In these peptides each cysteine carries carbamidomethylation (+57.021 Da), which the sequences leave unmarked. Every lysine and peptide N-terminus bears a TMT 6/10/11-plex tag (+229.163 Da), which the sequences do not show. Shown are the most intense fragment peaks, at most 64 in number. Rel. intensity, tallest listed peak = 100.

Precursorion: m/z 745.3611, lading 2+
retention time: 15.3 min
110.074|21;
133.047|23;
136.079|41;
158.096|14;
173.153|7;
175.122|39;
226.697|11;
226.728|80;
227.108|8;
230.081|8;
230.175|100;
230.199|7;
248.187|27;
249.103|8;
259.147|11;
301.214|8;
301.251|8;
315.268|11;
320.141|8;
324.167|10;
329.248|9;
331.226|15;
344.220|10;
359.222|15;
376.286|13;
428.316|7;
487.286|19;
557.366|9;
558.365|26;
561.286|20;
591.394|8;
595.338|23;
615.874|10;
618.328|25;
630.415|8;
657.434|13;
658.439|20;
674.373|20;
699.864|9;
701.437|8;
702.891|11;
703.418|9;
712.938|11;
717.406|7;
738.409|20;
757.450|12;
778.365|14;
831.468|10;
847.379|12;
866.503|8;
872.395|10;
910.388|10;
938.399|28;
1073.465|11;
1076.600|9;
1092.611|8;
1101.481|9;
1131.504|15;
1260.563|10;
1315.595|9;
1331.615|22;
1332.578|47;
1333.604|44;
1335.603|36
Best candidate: EQMCCYLTR
ID confidence: near certain, 99%
Mods: only the fixed ones
Theoretical neutral mass: 1488.6726 Da
Mass error: +23.5 ppm
Cleavages seen: 7 of 8
Marked peaks: 133.047 -> Imm-C(cam), 136.079 -> Imm-Y, 158.096 -> y1-NH3, 175.122 -> y1, 230.175 -> intact tag, 259.147 -> y2-NH3, 331.226 -> a1, 359.222 -> b1, 487.286 -> b2, 618.328 -> b3, 778.365 -> b4, 872.395 -> y6, 938.399 -> b5, 1073.465 -> a6, 1101.481 -> b6, 1131.504 -> y8, 1315.595 -> b8

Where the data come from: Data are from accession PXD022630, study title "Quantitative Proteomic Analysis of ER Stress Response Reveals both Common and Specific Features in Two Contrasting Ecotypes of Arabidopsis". Taxon: Arabidopsis thaliana. Sample details: material: whole seedlings. The sample was digested using trypsin. Fragmentation by HCD; spectra measured on Q Exactive.